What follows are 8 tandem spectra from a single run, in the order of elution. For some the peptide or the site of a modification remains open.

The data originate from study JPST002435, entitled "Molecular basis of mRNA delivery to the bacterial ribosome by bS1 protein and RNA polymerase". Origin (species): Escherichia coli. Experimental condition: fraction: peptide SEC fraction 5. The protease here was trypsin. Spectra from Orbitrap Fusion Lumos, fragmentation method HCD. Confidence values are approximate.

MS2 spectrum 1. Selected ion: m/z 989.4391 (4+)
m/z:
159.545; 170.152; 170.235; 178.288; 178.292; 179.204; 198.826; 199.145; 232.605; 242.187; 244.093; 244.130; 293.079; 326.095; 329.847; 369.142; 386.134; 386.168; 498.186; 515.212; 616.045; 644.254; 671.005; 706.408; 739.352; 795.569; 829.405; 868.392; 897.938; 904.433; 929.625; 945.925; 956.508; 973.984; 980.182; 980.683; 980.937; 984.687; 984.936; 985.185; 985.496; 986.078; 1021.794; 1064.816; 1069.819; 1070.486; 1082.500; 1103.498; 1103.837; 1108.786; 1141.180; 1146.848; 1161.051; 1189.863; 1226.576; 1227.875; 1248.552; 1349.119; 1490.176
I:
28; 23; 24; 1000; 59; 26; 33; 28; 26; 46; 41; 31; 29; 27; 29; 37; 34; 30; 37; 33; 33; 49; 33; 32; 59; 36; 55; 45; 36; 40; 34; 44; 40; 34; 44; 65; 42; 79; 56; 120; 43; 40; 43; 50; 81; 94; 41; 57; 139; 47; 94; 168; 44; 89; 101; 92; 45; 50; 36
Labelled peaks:
244.130: a3
369.142: b4-NH3
386.168: b4
498.186: b5-NH3
515.212: b5
644.254: b6
739.352: y7
868.392: y8
1069.819: y29^3
1103.498: y30^3
1103.837: y30^3 isotope
1161.051: y22^2
1226.576: y12
Call: GDVNEETFNEAYMMHTTTSPHYGIVASTETAAAM[Oxidation]MK picked at isotope +3 (confidence 0.25) or GDVNEETFNEAYMMHTTTSPHYGIVASTETAAAMM[Oxidation]K picked at isotope +3 (confidence 0.25) or GDVNEETFN[Deamidated]EAYMMHTTTSPHYGIVASTETAAAM[Oxidation]MK picked at isotope +2 (confidence 0.05)

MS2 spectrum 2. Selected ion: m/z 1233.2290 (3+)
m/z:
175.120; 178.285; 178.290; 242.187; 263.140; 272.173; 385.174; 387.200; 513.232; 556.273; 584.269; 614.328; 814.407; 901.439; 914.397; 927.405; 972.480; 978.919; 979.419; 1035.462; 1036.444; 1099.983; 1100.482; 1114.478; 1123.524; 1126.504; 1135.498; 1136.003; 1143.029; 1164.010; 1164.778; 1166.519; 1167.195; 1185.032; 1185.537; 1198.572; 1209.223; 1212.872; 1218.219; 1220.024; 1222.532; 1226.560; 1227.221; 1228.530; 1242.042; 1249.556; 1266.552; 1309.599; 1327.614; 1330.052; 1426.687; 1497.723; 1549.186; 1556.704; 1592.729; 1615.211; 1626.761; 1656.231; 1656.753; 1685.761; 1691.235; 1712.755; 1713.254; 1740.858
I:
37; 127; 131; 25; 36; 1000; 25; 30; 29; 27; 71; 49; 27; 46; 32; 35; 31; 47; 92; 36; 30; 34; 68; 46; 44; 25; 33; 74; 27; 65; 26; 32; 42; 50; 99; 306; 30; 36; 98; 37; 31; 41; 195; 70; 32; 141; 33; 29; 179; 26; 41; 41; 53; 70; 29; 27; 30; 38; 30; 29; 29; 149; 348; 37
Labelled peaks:
175.120: y1
272.173: y2
385.174: b4
387.200: y3
513.232: b5
556.273: a6
584.269: b6
614.328: y5
814.407: y7
901.439: y8
972.480: y9
1036.444: b18^2
1123.524: y20-NH3^2
1167.195: y31^3
1198.572: y11
1227.221: parent-H2O^3
1242.042: b22-NH3^2
1309.599: y12-H2O
1327.614: y12
1426.687: y13
1497.723: y14
1549.186: y27-NH3^2
1626.761: y15
1656.231: b30^2
1685.761: y30^2
Call: TPEGQAPEEIIMDQHEEIEAVEPEASAEQVDPR, carrying an aluminium ion in place of three protons (+23.958 Da) at an undetermined site (confidence 0.90)

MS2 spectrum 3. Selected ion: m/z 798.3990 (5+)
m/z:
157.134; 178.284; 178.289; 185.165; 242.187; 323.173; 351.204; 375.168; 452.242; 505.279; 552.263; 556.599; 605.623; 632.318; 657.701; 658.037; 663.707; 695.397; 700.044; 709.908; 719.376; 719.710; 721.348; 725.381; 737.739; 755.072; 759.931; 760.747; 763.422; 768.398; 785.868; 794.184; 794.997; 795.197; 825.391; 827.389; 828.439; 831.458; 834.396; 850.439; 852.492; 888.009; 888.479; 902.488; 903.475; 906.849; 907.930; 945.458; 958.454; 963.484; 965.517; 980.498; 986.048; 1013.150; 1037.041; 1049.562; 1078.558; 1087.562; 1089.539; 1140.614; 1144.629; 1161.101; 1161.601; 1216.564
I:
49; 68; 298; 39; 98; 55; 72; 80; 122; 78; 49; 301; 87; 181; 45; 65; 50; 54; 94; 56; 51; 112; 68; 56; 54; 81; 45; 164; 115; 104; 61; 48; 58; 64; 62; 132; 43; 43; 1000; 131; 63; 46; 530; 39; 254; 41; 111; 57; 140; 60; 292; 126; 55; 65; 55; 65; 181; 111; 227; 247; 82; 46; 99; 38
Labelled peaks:
242.187: internal-KL
556.599: y14^3
605.623: y15^3
632.318: b5
719.376: internal-PYITFP
721.348: y12^2
725.381: b19^3
785.868: y13^2
794.997: parent-NH3^5
795.197: parent-NH3^5 isotope
825.391: y14-H2O^2
828.439: b7
834.396: y14^2
850.439: b15^2
888.479: y7
907.930: y15^2
958.454: y16^2
980.498: b17^2
1037.041: b18^2
1078.558: b19-H2O^2
1087.562: b19^2
1161.101: b20^2
1161.601: b20^2 isotope
1216.564: b11
Call: DRFNVPVSDADIEKLPYITFPEGSE[Methyl]EHTYLHAQR (confidence 0.15) or DRFNVPVSDADIEKLPYITFPEGSEE[Methyl]HTYLHAQR (confidence 0.15)

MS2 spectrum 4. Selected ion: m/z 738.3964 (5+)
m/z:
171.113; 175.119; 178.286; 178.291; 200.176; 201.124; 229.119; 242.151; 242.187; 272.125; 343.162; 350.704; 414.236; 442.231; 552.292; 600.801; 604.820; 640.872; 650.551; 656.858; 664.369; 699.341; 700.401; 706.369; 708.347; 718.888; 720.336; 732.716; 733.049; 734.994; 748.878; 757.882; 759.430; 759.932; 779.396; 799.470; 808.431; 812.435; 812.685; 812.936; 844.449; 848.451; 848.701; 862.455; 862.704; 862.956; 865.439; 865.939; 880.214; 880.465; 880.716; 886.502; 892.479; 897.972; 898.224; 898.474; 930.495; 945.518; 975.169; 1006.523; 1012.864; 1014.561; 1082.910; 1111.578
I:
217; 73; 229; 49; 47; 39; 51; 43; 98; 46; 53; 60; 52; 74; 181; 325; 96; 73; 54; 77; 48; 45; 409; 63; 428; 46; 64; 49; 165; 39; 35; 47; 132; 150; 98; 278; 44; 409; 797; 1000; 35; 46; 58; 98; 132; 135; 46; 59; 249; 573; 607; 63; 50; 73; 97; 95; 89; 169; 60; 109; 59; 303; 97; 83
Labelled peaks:
171.113: b2
175.119: y1
242.151: b3
414.236: a5
442.231: b5
734.994: parent-NH3^5
759.430: y13^2
759.932: y13^2 isotope
808.431: y14-NH3^2
945.518: y8
975.169: y25^3
1012.864: y26^3
1082.910: y28^3
Call: VAAGE[Methyl]PLLAQQHIEGHYQVDPSLFKPNADFLLR (confidence 0.35)

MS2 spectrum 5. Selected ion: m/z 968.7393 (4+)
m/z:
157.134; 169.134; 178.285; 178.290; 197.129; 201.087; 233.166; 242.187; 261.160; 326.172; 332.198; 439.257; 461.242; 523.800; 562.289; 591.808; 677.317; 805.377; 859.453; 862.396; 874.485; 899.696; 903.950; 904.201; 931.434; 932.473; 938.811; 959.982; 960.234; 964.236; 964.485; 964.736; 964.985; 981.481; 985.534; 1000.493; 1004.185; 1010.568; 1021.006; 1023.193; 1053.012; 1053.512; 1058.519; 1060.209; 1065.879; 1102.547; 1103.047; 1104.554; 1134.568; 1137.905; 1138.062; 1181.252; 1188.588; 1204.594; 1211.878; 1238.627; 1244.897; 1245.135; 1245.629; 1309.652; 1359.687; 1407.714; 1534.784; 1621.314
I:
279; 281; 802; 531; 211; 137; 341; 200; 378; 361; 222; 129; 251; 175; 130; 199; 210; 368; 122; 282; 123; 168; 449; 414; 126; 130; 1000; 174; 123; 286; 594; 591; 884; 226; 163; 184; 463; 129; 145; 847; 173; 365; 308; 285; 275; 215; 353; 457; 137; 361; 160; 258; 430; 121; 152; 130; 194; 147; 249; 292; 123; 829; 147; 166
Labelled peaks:
169.134: internal-PV-CO
197.129: internal-PV
201.087: internal-AE
233.166: a2
242.187: y2-H2O
261.160: b2
326.172: internal-PVE
332.198: b3
439.257: internal-PVEI
461.242: b4
562.289: b5
591.808: y11^2
677.317: b6
805.377: b7
862.396: b8
874.485: y8
938.811: y26^3
964.236: parent-H2O^4
964.485: parent-NH3^4
964.736: parent-NH3^4 isotope
964.985: parent-NH3^4 2nd isotope
981.481: y18^2
1004.185: y28^3
1023.193: y29^3
1053.012: y19^2
1053.512: y19^2 isotope
1058.519: b10
1065.879: y30^3
1102.547: y20^2
1103.047: y20^2 isotope
1137.905: y32^3
1138.062: y21^2
1188.588: y22^2
1204.594: y34^3
1238.627: b23^2
1245.135: y23^2
1245.629: y23^2 isotope
1309.652: y24^2
1407.714: y26^2
Call: FLAETDQGPVPVEITAVE[Methyl]DDHVVVDGNHMLAGQNLK (confidence 0.80)

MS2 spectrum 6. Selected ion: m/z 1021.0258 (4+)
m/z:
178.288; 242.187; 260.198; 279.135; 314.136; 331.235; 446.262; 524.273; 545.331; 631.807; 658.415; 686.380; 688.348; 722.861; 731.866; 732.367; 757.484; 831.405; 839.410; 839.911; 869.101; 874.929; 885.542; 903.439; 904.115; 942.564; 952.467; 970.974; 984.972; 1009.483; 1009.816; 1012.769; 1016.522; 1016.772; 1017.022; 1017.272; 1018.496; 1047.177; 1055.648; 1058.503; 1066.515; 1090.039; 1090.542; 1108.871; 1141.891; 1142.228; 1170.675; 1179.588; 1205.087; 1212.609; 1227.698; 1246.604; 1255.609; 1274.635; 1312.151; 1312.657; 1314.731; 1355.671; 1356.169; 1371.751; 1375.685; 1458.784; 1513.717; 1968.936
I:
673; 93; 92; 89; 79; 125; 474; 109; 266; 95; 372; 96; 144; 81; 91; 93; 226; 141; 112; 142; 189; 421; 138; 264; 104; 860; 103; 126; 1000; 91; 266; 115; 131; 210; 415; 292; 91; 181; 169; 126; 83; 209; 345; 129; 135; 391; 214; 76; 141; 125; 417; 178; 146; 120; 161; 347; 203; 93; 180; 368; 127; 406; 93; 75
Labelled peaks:
242.187: y2-H2O
260.198: y2
331.235: y3
446.262: y4
545.331: y5
631.807: b11^2
658.415: y6
686.380: y14^2
688.348: b12^2
722.861: b13-H2O^2
731.866: b13^2
732.367: b13^2 isotope
757.484: y7
839.410: b15^2
839.911: b15^2 isotope
874.929: b16^2
885.542: y8
903.439: b17^2
904.115: b25^3
942.564: y9
984.972: b18^2
1009.483: b29^3
1009.816: b29^3 isotope
1016.522: parent-H2O^4
1016.772: parent-NH3^4
1017.022: parent-NH3^4 isotope
1017.272: parent-NH3^4 2nd isotope
1018.496: b9
1047.177: b30^3
1055.648: y10
1090.039: b20^2
1090.542: b20^2 isotope
1108.871: b32^3
1141.891: b33^3
1142.228: b33^3 isotope
1170.675: y11
1179.588: b34^3
1205.087: b22^2
1212.609: b35^3
1227.698: y12
1246.604: b23-H2O^2
1255.609: b23^2
1274.635: b37^3
1312.151: b24^2
1312.657: b24^2 isotope
1314.731: y13
1355.671: b25^2
1356.169: b25^2 isotope
1371.751: y14
1375.685: b12
1458.784: y15
1513.717: b29^2
1968.936: b18
Call: ISEETHHALTE[Methyl]LSTNAGYPITETLSGSGDLGQVLVDAIK (confidence 0.70) or ISEE[Methyl]THHALTELSTNAGYPITETLSGSGDLGQVLVDAIK (confidence 0.05) or ISE[Methyl]ETHHALTELSTNAGYPITETLSGSGDLGQVLVDAIK (confidence 0.05)

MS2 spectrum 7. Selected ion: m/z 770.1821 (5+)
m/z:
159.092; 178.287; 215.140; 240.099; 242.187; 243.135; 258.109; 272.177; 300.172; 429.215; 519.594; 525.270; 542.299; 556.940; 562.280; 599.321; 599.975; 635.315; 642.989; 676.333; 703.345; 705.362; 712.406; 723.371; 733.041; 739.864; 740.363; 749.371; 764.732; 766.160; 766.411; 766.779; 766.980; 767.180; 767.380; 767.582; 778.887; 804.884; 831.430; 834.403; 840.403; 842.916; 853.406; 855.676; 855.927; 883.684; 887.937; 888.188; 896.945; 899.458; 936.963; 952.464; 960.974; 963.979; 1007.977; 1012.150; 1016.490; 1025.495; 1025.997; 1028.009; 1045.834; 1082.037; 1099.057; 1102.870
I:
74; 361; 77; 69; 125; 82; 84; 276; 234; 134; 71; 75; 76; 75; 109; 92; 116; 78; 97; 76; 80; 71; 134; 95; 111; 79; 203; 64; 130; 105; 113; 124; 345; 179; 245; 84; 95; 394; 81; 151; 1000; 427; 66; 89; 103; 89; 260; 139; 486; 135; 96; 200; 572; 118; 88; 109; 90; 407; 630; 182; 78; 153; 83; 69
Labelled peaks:
159.092: immonium W
215.140: internal-LT
240.099: internal-EQ-H2O
242.187: internal-LK
243.135: internal-LE
258.109: internal-EQ
272.177: a2
300.172: b2
429.215: b3
542.299: b4
599.321: b5
676.333: y10^2
703.345: y5
712.406: b6
740.363: y11^2
766.779: parent-NH3^5
766.980: parent-NH3^5 isotope
767.180: parent-NH3^5 2nd isotope
767.380: parent-NH3^5 3rd isotope
778.887: b13^2
804.884: y12^2
834.403: b14-NH3^2
840.403: y13^2
842.916: b14^2
887.937: y14-H2O^2
896.945: y14^2
899.458: b15^2
952.464: y15-NH3^2
960.974: y15^2
963.979: b16^2
1012.150: y24^3
1016.490: y16-H2O^2
1025.495: y16^2
1025.997: y16^2 isotope
1028.009: b17^2
1045.834: y25^3
1082.037: y17^2
Call: WLELGLTDEEKQNQLEQLAEQYDELKHE[Methyl]FEK (confidence 0.40) or WLELGLTDEEKQNQLEQLAEQYDELKHEFE[Methyl]K (confidence 0.40)

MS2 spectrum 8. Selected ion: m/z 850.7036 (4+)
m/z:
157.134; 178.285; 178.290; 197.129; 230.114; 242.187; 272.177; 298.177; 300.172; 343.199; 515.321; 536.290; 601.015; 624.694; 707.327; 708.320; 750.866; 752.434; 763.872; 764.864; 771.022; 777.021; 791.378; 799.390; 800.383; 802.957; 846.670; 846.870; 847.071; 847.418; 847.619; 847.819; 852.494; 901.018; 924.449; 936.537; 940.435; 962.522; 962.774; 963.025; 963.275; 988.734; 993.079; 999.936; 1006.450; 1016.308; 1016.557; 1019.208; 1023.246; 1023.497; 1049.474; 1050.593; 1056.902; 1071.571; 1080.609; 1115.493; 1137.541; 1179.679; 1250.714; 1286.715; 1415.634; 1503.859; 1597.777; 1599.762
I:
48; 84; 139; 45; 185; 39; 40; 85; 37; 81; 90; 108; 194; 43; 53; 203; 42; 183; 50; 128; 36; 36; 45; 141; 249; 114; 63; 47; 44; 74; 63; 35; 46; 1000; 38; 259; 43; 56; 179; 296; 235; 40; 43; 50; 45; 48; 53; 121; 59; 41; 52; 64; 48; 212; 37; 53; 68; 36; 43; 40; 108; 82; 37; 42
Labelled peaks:
197.129: internal-PV
230.114: b2
298.177: internal-LPS
343.199: b3
515.321: y5
601.015: y18^3
624.694: y19^3
752.434: y15^2
802.957: y16^2
852.494: y8
901.018: y18^2
936.537: y19^2
993.079: y20^2
1006.450: b10-H2O
1050.593: y21^2
1080.609: y10
1137.541: b11
1179.679: y11
1250.714: y12
1415.634: b13
1503.859: y15
1599.762: b15
Call: TQLPSGSELSLYDIAPVTPGVAVDLSHIPTAVK and an aluminium ion in place of three protons (+23.958 Da), position not fixed by the fragments (confidence 0.40)